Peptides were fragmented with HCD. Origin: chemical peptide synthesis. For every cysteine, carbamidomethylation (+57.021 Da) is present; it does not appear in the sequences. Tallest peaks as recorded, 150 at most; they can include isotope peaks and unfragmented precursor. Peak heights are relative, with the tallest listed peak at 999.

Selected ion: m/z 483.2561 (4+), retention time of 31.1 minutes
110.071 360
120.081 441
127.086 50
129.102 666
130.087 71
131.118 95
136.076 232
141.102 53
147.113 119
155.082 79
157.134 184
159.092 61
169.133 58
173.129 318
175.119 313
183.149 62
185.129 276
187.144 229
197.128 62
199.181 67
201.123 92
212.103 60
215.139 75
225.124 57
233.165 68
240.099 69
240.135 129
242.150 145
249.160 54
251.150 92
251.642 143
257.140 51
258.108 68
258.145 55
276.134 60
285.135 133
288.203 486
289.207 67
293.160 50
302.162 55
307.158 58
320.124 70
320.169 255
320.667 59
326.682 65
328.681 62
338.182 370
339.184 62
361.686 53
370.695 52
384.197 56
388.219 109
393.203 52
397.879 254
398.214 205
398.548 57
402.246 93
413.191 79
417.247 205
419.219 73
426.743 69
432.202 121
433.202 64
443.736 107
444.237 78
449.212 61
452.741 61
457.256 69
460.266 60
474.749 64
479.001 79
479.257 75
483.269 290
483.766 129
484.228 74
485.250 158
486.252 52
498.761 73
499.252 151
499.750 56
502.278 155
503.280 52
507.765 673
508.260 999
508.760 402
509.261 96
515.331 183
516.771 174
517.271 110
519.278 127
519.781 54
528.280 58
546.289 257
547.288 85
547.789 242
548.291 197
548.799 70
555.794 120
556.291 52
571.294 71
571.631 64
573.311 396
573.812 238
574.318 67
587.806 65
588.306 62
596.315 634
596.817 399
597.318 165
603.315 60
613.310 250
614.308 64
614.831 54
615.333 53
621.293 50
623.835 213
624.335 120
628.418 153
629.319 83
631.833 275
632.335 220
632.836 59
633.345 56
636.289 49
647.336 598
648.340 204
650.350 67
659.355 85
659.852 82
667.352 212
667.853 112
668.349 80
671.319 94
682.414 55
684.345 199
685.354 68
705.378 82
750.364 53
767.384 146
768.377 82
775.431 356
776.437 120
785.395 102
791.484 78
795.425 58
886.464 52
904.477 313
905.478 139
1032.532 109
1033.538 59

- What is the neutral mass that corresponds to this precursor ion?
  Neutral mass: 1928.995 Da; formula: (m/z − 1.00728) × 4.

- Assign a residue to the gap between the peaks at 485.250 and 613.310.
  The gap amounts to 128.060; the matching residue is glutamine (Q) at residue mass 128.059.

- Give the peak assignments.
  {"175.119": "y1", "288.203": "y2", "417.247": "y3", "546.289": "y4", "647.336": "y5", "775.431": "y6", "388.219": "y6^2", "904.477": "y7", "452.741": "y7^2", "302.162": "y7^3", "1032.532": "y8", "516.771": "y8^2", "573.311": "y9^2", "623.835": "y10^2", "659.355": "y11^2", "201.123": "b2", "338.182": "b3", "485.250": "b4", "613.310": "b5", "307.158": "b5^2", "684.345": "b6", "785.395": "b7", "393.203": "b7^2", "528.280": "y4-H2O", "629.319": "y5-H2O", "886.464": "y7-H2O", "443.736": "y7-H2O^2", "507.765": "y8-H2O^2", "508.260": "y8-NH3^2", "614.831": "y10-H2O^2", "650.350": "y11-H2O^2", "320.169": "b3-H2O", "767.384": "b7-H2O", "384.197": "b7-H2O^2", "173.129": "a2", "457.256": "a4", "479.001": "prec-NH3^4", "187.144": "internal TL-CO", "197.128": "internal TL-H2O", "215.139": "internal TL", "240.099": "internal QE-H2O", "240.135": "internal EK-H2O", "242.150": "internal LQ", "251.150": "internal LH", "257.140": "internal HF-CO", "258.108": "internal QE", "258.145": "internal EK", "276.134": "internal FQ", "285.135": "internal HF", "413.191": "internal HFQ", "484.228": "internal HFQA", "110.071": "Imm-H", "120.081": "Imm-F", "289.207": "y2 iso1", "339.184": "b3 iso1", "444.237": "y7-H2O^2 iso1", "479.257": "prec-NH3^4 iso1", "486.252": "b4 iso1", "508.760": "y8-NH3^2 iso1", "509.261": "y8-NH3^2 iso2", "517.271": "y8^2 iso1", "547.288": "y4 iso1", "573.812": "y9^2 iso1", "574.318": "y9^2 iso2", "614.308": "b5 iso1", "615.333": "y10-H2O^2 iso1", "624.335": "y10^2 iso1", "648.340": "y5 iso1", "659.852": "y11^2 iso1", "685.354": "b6 iso1", "776.437": "y6 iso1", "905.478": "y7 iso1", "1033.538": "y8 iso1"}

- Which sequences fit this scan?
  SLHFQATLQEKTEEIR
Assignment confidence: 99%

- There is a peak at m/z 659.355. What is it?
  It is y11^2 at m/z 659.355: the last 11 residues (ATLQEKTEEIR), charge 2+.

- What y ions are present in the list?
  y1, y2, y3, y4, y5, y6, y7, y8, y9, y10 and y11.

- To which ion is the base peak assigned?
  That peak, m/z 508.260, is y8-NH3^2: the last 8 residues (QEKTEEIR), charge 2+ after loss of ammonia.

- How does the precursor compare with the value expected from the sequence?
  Using the theoretical m/z of 483.2562, one obtains an error of -0.2 ppm.